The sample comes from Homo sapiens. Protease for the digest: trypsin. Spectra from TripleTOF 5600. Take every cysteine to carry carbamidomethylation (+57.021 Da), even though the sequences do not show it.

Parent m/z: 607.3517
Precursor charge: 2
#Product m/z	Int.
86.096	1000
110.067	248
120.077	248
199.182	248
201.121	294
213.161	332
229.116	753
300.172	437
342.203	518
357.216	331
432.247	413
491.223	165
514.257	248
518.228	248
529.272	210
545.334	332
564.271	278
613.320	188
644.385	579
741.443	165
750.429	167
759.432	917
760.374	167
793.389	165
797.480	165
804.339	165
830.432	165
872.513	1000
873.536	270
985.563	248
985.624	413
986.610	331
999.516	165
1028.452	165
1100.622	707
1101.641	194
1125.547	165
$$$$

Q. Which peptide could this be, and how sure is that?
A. LDILDVLGEVK
Confidence in the match: 99%

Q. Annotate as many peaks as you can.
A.
mz,ion
432.247,y4
545.334,y5
759.432,y7
872.513,y8
1100.622,y10
229.116,b2
342.203,b3
357.216,y3-H2O
201.121,a2
213.161,VL internal
86.096,imm L/I